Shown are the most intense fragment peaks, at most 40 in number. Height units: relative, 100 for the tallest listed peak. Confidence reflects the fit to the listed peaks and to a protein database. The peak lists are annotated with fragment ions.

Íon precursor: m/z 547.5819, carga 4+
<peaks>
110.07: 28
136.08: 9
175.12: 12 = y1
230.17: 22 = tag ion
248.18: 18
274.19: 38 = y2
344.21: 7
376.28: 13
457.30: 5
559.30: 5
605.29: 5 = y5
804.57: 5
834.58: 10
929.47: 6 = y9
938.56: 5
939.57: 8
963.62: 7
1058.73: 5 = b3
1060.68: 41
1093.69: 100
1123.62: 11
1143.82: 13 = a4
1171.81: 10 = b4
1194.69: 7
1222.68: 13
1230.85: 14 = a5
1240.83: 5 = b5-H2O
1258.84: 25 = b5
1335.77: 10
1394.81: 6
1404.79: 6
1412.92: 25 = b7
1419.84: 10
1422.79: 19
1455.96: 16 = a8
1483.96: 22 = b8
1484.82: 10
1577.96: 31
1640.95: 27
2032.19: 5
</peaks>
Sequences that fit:
#1 (tmt)-K(tmt)K(tmt)NLSPGAVESDVR 99%
Calculated mass: 2186.2992 Da
Precursor mass error: -0.3 ppm
Intensity explained: 34%
Bonds covered: 8 of 13
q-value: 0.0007
Protein: Coatomer subunit alpha (COPA, P53621)
Residues: 169-182
Protein's organism: Homo sapiens

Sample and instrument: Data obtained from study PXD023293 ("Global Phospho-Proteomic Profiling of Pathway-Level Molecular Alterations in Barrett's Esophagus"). The sample comes from Homo sapiens. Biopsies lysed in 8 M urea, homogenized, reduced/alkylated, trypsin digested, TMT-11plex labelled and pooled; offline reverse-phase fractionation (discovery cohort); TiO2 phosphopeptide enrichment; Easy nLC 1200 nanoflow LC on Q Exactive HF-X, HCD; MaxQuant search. Conditions of this sample: material: esophageal biopsy; multiplexed: Barrett's esophagus, paired adjacent normal and non-Barrett's control biopsies. Cleaved with trypsin. Instrument: Q Exactive HF-X. Charge deconvolution was applied to those fragments whose charge was readable.